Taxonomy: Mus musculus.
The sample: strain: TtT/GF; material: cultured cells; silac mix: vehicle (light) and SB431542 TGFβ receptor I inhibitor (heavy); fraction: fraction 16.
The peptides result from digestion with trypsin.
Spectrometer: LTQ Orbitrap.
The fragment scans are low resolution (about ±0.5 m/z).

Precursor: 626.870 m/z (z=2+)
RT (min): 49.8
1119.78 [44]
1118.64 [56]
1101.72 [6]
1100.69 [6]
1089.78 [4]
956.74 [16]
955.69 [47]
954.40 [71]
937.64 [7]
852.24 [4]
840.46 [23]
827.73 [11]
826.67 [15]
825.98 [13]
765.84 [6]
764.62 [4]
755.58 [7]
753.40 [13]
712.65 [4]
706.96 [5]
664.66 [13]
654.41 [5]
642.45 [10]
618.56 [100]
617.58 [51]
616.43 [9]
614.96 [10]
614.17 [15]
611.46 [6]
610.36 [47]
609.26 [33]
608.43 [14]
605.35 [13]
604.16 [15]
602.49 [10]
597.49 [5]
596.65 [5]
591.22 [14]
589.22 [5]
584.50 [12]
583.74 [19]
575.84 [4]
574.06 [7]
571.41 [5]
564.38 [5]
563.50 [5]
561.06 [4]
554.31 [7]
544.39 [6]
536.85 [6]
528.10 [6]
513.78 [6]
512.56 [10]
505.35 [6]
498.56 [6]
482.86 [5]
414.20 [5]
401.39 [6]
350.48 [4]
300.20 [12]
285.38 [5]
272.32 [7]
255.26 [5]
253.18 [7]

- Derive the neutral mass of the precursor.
  First m/z − 1.00728, then × 2: 1251.725 Da.

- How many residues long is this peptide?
  Residues: 10.

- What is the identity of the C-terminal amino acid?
  Lysine [K].

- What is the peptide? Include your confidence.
  K(+6)YEAIQLTFK(+6) (confidence 99%)

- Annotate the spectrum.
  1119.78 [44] y9 isotope
1118.64 [56] y9
1101.72 [6] y9-NH3
1100.69 [6] none
1089.78 [4] none
956.74 [16] y8 isotope
955.69 [47] y8
954.40 [71] none
937.64 [7] y8-H2O
852.24 [4] none
840.46 [23] none
827.73 [11] none
826.67 [15] y7
825.98 [13] none
765.84 [6] none
764.62 [4] none
755.58 [7] y6
753.40 [13] none
712.65 [4] none
706.96 [5] none
664.66 [13] none
654.41 [5] none
642.45 [10] y5
618.56 [100] none
617.58 [51] precursor-H2O++
616.43 [9] none
614.96 [10] none
614.17 [15] none
611.46 [6] none
610.36 [47] none
609.26 [33] none
608.43 [14] none
605.35 [13] none
604.16 [15] none
602.49 [10] none
597.49 [5] none
596.65 [5] none
591.22 [14] none
589.22 [5] none
584.50 [12] none
583.74 [19] none
575.84 [4] none
574.06 [7] none
571.41 [5] none
564.38 [5] none
563.50 [5] none
561.06 [4] none
554.31 [7] none
544.39 [6] none
536.85 [6] none
528.10 [6] none
513.78 [6] none
512.56 [10] none
505.35 [6] none
498.56 [6] none
482.86 [5] none
414.20 [5] none
401.39 [6] y3
350.48 [4] none
300.20 [12] y2
285.38 [5] none
272.32 [7] none
255.26 [5] none
253.18 [7] none

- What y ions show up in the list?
  y2, y3, y5, y6, y7, y8 and y9.

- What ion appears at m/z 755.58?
  Assignment for m/z 755.58: y6, i.e. the last 6 residues (IQLTFK), charge 1+.

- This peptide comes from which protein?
  Structural maintenance of chromosomes protein 3 (Smc3, Q9CW03), residues 1025 to 1034.